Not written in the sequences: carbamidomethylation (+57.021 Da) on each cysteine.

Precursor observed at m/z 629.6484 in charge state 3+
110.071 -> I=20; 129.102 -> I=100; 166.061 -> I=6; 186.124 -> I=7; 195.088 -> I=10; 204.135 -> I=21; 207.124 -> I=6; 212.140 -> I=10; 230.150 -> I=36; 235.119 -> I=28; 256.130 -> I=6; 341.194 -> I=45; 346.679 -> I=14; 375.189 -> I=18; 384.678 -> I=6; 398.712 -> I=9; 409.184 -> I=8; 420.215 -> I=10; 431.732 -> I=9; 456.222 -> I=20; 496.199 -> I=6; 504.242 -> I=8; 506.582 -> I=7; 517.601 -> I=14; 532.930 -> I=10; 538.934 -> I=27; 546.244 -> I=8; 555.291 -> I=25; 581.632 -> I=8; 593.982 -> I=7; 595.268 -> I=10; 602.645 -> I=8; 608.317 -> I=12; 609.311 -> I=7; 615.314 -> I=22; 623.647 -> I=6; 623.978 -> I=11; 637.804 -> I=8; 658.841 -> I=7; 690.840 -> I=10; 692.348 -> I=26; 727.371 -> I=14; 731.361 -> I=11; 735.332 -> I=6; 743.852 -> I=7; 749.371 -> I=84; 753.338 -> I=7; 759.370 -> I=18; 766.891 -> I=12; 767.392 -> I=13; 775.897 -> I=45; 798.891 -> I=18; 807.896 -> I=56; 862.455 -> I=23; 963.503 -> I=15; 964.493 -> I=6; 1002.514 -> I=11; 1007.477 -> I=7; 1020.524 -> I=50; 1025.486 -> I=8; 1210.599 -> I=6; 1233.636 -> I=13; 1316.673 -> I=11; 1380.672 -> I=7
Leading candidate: [+42.0106]-TKPHM[+15.9949]NVGTIGHVDHGK with an M+1 precursor
Reliability: near certain, 99%
Mods: acetylation on the N-terminus and oxidation on M5 | Molecular formula: C80H128N26O25S | Explained intensity: 78% | Observed mass: 1885.923 Da (M+1 peak) | Stretches of unproven order: N6-V7, G16-K17
Annotated peaks:
| m/z | ion |
|---|---|
| 110.071 | immonium H |
| 129.102 | y1-H2O |
| 186.124 | y2-H2O |
| 195.088 | internal-GH |
| 204.135 | y2 |
| 207.124 | internal-PH-CO |
| 235.119 | internal-PH |
| 341.194 | y3 |
| 346.679 | y6^2 |
| 375.189 | y7^2 |
| 409.184 | internal-GHVD |
| 431.732 | y8^2 |
| 456.222 | y4 |
| 496.199 | internal-PHM[+15.9949]N |
| 506.582 | y14^3 |
| 538.934 | y15^3 |
| 555.291 | y5 |
| 581.632 | y16^3 |
| 595.268 | internal-PHM[+15.9949]NV |
| 608.317 | y12-H2O^2 |
| 623.647 | precursor-NH3^3 |
| 623.978 | precursor-NH3^3+i |
| 658.841 | y13-CH4SO^2 |
| 690.840 | y13^2 |
| 692.348 | y6 |
| 727.371 | y14-CH4SO^2 |
| 731.361 | y7-H2O |
| 749.371 | y7 |
| 759.370 | y14^2 |
| 775.897 | y15-CH4SO^2 |
| 798.891 | y15-H2O^2 |
| 807.896 | y15^2 |
| 862.455 | y8 |
| 963.503 | y9 |
| 964.493 | y9+i |
| 1002.514 | y10-H2O |
| 1020.524 | y10 |
| 1233.636 | y12 |
| 1316.673 | y13-CH4SO |
| 1380.672 | y13 |

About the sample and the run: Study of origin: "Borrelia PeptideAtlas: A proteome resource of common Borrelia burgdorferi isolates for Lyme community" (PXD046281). Source organism: Borreliella burgdorferi. The sample: run type: fraction series; strain: B31-5A4; extract: total proteome, high pH reversed-phase fractionation; fraction: fraction 7.